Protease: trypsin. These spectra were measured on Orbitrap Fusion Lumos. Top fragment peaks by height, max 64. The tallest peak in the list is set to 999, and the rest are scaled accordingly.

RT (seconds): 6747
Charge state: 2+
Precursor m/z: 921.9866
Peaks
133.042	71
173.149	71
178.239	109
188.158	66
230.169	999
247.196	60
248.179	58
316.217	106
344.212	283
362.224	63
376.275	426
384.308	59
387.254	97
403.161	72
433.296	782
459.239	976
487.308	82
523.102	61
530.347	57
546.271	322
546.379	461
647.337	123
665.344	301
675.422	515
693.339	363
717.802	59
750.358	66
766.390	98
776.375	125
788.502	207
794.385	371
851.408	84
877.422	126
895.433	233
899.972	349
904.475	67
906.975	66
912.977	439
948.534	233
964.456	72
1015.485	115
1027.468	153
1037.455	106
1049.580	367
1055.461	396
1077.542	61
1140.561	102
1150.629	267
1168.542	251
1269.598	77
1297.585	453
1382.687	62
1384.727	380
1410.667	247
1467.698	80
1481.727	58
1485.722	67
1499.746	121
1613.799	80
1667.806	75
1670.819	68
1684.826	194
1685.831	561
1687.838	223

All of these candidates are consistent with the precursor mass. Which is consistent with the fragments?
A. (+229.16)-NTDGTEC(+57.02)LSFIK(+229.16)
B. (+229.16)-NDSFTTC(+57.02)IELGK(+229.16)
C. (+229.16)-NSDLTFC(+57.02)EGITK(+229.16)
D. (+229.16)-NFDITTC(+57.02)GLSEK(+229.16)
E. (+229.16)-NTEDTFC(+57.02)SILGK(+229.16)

B fits best. Matched b and y ions stand at 4 for A, 21 for B, 5 for C, 4 for D and 8 for E.

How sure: firm, 99%
Fragment assignments:
- y1, 376.275
- y2, 433.296
- y3, 546.379
- y4, 675.422
- y5, 788.502
- y6, 948.534
- y7, 1049.580
- y8, 1150.629
- y10, 1384.727
- y11, 1499.746
- b1, 344.212
- b2, 459.239
- b3, 546.271
- b4, 693.339
- b5, 794.385
- b6, 895.433
- b7, 1055.461
- b8, 1168.542
- b9, 1297.585
- b10, 1410.667
- b11, 1467.698
- b5-H2O, 776.375
- b6-H2O, 877.422
- b7-H2O, 1037.455
- a1, 316.217
- a4, 665.344
- a5, 766.390
- a7, 1027.468
- a9, 1269.598
- precursor-H2O^2+, 912.977
- C(+57.02)IE internal, 403.161
- imm C(cam), 133.042
- tag ion, 230.169